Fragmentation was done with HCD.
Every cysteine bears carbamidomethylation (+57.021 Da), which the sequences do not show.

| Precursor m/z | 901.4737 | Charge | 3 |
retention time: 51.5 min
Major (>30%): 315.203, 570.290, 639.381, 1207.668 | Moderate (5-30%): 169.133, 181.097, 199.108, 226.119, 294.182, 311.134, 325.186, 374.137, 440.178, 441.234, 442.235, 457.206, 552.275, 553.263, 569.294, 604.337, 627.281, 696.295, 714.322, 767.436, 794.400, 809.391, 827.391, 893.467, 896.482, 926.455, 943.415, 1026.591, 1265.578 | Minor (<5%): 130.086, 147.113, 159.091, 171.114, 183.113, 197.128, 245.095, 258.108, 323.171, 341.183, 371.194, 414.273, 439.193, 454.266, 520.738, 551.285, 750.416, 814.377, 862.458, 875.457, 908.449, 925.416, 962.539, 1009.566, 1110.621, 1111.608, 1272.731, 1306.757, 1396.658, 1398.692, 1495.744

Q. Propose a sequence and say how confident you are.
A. QAGAELPM(+15.99)EPVGSLVPTLEQPQVPAK, probability 99%

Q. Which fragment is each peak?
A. 147.11 y1 +K, 315.20 y3 +PA, 414.27 y4 +V, 639.38 y6 +PQ, 767.44 y7 +Q, 896.48 y8 +E, 1009.57 y9 +L, 1110.62 y10 +T, 1207.67 y11 +P, 604.34 y11++, 457.21 b5, 570.29 b6 +L, 814.38 b8 +PM(+15.99), 943.42 b9 +E, 1396.66 b14, 1495.74 b15 +V, 130.09 y1-NH3, 750.42 y7-NH3, 311.13 b4-NH3, 439.19 b5-H2O, 440.18 b5-NH3, 552.28 b6-H2O, 553.26 b6-NH3, 925.42 b9-H2O, 1265.58 b13-H2O, 169.13 int. PV-CO, 171.11 int. PT-CO, 181.10 int. PT-H2O, 197.13 int. PV, 199.11 int. PT, 226.12 int. QP, 245.10 int. PM(+15.99), 258.11 int. EQ, 325.19 int. PQV, 341.18 int. PVGS, 371.19 int. LEQ, 374.14 int. PM(+15.99)E, 441.23 int. PTLE, 454.27 int. PVGSL, 569.29 int. PTLEQ, 627.28 int. PM(+15.99)EPVG

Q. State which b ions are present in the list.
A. b5, b6, b8, b9, b14 and b15.

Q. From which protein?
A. Killer cell lectin-like receptor subfamily G member 2 (KLRG2, A4D1S0), residues 12 to 37.